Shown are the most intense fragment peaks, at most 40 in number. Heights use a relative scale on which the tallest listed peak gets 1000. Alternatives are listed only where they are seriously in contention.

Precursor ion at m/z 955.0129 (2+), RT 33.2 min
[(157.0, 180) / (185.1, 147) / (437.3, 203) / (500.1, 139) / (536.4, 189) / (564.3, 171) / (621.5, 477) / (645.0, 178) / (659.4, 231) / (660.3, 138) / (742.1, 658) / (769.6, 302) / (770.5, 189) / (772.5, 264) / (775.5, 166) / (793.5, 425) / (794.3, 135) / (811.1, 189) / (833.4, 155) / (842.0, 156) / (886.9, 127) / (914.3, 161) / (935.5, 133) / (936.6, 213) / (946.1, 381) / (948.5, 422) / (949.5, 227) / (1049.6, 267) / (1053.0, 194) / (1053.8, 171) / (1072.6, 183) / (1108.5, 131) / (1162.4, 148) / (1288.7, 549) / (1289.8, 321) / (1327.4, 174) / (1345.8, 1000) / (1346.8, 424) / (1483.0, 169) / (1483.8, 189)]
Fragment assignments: 437.3 is y3; 948.5 is y8; 1049.6 is y9; 1288.7 is y12; 645.0 is y12^2; 1345.8 is y13; 1483.0 is y14; 742.1 is y14^2; 842.0 is y16^2; 564.3 is b5; 621.5 is b6; 772.5 is b8-17; 536.4 is a5; 946.1 is precursor-18^2; 949.5 is y8 13C; 1289.8 is y12 13C; 1346.8 is y13 13C; 1483.8 is y14 13C
Matches:
* IIAEHGPAATPVLSDYVR [fairly high]
PTMs: none
Precursor mass error: +0.4 ppm
Matched intensity: 61%
Stretches of unproven order: A3-E4, P7-A9, P11-D15, Y16-R18

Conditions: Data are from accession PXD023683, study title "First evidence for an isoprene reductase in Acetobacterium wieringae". Sample conditions: organism: enrichment culture (Acetobacterium wieringae and Comamonas sp.); material: cells; medium: H2/bicarbonate minimal medium; treatment: isoprene; time: 10 days. Peptides were produced with trypsin as the protease. Acquisition: HCD on Orbitrap Fusion Lumos. Fragment m/z values are accurate only to about 0.5.